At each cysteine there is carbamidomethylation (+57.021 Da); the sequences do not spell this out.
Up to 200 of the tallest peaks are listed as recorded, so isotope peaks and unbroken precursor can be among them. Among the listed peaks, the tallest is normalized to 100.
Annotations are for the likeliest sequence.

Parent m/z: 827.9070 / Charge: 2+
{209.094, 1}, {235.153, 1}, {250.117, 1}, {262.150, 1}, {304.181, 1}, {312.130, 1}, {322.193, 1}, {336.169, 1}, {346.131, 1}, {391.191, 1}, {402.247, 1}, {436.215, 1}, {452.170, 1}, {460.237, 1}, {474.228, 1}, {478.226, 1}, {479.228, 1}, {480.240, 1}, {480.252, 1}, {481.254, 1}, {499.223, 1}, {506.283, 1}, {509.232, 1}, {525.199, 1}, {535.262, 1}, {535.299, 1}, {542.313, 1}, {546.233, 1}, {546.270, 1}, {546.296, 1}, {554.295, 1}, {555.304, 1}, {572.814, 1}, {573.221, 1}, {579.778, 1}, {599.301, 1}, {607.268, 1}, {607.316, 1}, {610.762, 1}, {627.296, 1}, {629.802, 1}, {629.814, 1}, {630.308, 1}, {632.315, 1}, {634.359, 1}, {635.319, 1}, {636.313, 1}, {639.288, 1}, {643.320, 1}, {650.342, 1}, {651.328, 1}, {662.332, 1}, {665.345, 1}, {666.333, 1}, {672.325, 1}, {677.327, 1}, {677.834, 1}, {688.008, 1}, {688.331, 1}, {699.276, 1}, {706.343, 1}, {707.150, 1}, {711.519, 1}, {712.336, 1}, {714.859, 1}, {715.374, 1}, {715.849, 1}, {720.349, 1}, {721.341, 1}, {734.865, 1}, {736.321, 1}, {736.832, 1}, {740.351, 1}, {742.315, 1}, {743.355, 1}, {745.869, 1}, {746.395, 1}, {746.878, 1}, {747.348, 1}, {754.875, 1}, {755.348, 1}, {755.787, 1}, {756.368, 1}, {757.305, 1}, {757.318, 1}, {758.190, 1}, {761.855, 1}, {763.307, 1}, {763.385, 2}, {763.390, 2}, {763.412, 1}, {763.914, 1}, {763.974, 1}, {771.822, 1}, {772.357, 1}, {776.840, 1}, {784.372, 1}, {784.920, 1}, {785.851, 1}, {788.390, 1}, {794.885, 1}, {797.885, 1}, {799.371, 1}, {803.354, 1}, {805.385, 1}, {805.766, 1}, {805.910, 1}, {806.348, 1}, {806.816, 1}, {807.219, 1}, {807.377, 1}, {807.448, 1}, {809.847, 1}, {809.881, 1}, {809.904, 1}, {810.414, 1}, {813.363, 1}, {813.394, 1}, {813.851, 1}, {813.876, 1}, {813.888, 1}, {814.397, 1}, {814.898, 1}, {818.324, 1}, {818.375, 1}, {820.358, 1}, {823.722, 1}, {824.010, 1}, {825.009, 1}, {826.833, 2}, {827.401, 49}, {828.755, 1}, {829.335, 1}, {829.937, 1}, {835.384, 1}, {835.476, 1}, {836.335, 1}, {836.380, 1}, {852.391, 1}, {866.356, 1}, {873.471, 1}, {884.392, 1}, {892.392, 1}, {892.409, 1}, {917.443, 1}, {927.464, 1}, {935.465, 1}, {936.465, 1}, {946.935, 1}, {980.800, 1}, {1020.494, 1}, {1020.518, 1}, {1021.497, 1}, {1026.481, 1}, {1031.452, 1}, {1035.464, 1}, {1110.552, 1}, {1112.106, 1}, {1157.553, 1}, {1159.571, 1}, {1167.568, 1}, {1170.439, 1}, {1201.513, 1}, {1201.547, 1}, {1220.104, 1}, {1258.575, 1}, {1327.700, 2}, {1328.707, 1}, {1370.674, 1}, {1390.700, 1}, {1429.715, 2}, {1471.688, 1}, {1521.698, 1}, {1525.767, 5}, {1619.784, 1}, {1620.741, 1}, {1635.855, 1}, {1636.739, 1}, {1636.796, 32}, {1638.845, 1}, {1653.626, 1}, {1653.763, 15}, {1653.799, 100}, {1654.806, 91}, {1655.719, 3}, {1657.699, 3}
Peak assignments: 1654.806 (prec), 1525.767 (y14), 763.385 (y14++), 892.392 (y8), 714.859 (y13++), 917.443 (b9-H2O), 746.395 (b7-NH3), 720.349 (y6), 935.465 (b9), 936.465 (b9 13C), 763.412 (b7), 1020.494 (y9), 635.319 (b6), 754.875 (y14-NH3++), 706.343 (y13-NH3++), 1157.553 (y10), 478.226 (y4), 262.150 (y2), 1159.571 (b11-H2O), 209.094 (b2-H2O), 480.240 (b5-H2O), 1021.497 (y9 13C), 835.384 (y7), 391.191 (y3), 688.331 (b13-H2O++), 629.802 (y11++), 607.316 (a6), 479.228 (y4 13C), 607.268 (y5)
Candidate: EPGLTHKGDIESESR (60%)

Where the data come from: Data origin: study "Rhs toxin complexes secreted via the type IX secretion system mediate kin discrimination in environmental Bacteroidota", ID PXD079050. Biological source: Chryseobacterium nematophagum. Recorded for this sample: material: culture supernatant (secreted proteins); time: overnight culture; extract: TCA precipitation. Digestion of the proteins employed trypsin. The mass spectrometer used for acquisition was timsTOF HT.